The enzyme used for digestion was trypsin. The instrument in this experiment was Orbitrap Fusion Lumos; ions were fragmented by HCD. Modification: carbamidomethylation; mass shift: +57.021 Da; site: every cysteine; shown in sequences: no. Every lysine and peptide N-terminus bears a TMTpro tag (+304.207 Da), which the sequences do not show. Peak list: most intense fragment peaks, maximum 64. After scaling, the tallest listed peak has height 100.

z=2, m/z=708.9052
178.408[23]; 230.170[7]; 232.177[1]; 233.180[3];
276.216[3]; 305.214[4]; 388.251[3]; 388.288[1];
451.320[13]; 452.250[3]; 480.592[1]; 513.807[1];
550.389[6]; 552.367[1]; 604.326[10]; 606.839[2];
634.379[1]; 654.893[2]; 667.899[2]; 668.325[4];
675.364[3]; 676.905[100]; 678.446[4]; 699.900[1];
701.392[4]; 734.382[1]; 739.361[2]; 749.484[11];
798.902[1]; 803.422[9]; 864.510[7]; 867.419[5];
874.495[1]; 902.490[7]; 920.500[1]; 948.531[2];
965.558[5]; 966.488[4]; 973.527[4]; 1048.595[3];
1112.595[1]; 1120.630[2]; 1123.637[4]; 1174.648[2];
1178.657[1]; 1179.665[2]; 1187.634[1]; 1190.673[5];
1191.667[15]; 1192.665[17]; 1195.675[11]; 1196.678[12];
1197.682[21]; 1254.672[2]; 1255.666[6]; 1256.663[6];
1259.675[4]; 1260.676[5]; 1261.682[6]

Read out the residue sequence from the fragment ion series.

Precursor (2+) at m/z 708.9052: neutral mass 1415.796 Da.

y ladder, starting at 19.018 for water plus a proton, read from the C-terminus:
y1 451.320: +432.302 = K(+304.21)
y2 550.389: +99.069 = V
y3 678.446: +128.057 = Q
y4 749.484: +71.038 = A
y5 864.510: +115.026 = D
y6 965.558: +101.048 = T
Spacing between the final y ion and MH+: 451.25 = M(+15.99) with the terminal +304.21

b ladder from the N-terminus, baseline proton = 1.007:
b1 452.250: +451.243 = M(+15.99) with the terminal +304.21
b3 668.325: +216.075 = possibly D + T, or E + S (order not shown)
b4 739.361: +71.036 = A
b5 867.419: +128.058 = Q
b6 966.488: +99.069 = V
Step from the final b ion to the whole peptide (MH+ - H2O): 432.30 = K(+304.21)

M[Oxidation]TDAQVK is the matched peptide, and its calculated mass is 1415.794 Da.

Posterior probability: 0.99
What each peak is:
mz,ion
451.320,y1+ +K
550.389,y2+ +V
678.446,y3+ +Q
749.484,y4+ +A
864.510,y5+ +D
965.558,y6+ +T
452.250,b1+ +M[Oxidation]
668.325,b3+ +TD
739.361,b4+ +A
867.419,b5+ +Q
966.488,b6+ +V
948.531,y6-NH3+
604.326,b3-CH4SO+
675.364,b4-CH4SO+
803.422,b5-CH4SO+
902.490,b6-CH4SO+
676.905,precursor-CH4SO++
699.900,precursor-H2O++
305.214,intact tag